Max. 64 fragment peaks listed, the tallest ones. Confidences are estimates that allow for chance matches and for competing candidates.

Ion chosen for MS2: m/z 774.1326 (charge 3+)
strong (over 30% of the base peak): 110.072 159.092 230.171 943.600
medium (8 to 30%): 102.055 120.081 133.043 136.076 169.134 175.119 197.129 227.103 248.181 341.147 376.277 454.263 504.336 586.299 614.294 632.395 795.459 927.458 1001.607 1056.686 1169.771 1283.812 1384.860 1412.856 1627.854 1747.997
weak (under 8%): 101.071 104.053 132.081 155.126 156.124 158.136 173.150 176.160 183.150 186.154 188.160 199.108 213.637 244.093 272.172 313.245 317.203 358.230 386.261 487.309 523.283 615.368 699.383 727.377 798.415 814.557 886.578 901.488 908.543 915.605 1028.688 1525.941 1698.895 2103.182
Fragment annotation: 376.277 y(1), 504.336 y(2), 632.395 y(3), 795.459 y(4), 908.543 y(5), 358.230 b(1), 814.557 b(3), 943.600 b(4), 1056.686 b(5), 1169.771 b(6), 1283.812 b(7), 1412.856 b(8), 1525.941 b(9), 487.309 y(2)-NH3, 615.368 y(3)-NH3, 915.605 a(4), 1028.688 a(5), 1384.860 a(8), 101.071 imm(Q), 102.055 imm(E), 136.076 imm(Y), 230.171 cleaved tag
Likeliest peptide: (+229.16)-QK(+229.16)VEILNELYQQK(+229.16) (almost certain, 99%)
Modifications: a TMT 6/10/11-plex tag on the N-terminus, a TMT 6/10/11-plex tag on K2 and a TMT 6/10/11-plex tag on K13
Elemental formula: C97[13C]12H181N22[15N]3O29
Calculated monoisotopic mass: 2319.3771 Da
Precursor mass error: -0.5 ppm
Bonds covered: 11 of 12
Protein: Transport and Golgi organization protein 1 homolog (MIA3, Q5JRA6)
Residues: 1518-1530
Measured neutral mass: 2319.376 Da

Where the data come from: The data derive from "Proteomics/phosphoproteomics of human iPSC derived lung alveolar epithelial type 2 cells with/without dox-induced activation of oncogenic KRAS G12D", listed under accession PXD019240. Origin (species): Homo sapiens. Experimental condition: strain: iPSC line with NKX2-1 GFP and SFTPC tdTomato reporters; material: iPSC-derived alveolar epithelial type 2 cells; genotype: doxycycline-inducible KRAS G12D in AAVS1; extract: whole proteome; tmt mix: doxycycline vs vehicle. The protease here was trypsin. Measured on Q Exactive HF-X. Multiply charged fragments may be listed at their singly charged m/z, since the data were charge-deconvoluted.